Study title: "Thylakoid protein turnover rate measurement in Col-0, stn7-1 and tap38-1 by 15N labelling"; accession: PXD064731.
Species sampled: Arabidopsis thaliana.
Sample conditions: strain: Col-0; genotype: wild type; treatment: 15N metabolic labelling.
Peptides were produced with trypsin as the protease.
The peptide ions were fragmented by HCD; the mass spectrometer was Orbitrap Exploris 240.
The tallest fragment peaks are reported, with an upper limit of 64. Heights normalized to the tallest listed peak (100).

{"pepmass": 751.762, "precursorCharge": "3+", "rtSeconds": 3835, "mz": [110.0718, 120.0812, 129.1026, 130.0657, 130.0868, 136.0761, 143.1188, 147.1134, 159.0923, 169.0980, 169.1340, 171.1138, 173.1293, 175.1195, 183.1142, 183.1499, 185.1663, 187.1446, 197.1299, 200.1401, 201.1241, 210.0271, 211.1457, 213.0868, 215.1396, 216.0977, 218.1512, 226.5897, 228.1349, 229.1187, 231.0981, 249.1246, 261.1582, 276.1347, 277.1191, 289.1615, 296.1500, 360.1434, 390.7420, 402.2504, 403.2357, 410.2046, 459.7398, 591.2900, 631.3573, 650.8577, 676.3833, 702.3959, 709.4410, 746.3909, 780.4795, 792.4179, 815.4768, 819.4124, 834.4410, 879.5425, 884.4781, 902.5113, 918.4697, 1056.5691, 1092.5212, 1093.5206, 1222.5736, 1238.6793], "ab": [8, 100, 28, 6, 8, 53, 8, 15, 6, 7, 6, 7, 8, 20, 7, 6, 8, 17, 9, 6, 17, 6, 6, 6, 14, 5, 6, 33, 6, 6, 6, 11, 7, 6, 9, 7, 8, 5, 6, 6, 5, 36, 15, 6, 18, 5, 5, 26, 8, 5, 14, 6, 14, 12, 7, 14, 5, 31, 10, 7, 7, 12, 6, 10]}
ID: IRAPLSAAVTEEISLATQLNR [very high, 99%]
Formula: C97H169N29O32; Theoretical neutral mass: 2252.2488 Da; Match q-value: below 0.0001; Protein match: (thale cress) hypothetical protein (At1g27090, A0A178W3A8); Protein positions: 69-89; Organism: Arabidopsis thaliana; Measured neutral mass: 2252.264 Da
Fragment ions:
- y1+, 175.1195
- y2+, 289.1615
- y3+, 402.2504
- y5+, 631.3573
- y6+, 702.3959
- y7+, 815.4768
- y8+, 902.5113
- b7+, 709.4410
- b8+, 780.4795
- b8++, 390.7420
- b9+, 879.5425
- b12+, 1238.6793
- b13++, 676.3833
- internal TEE, 360.1434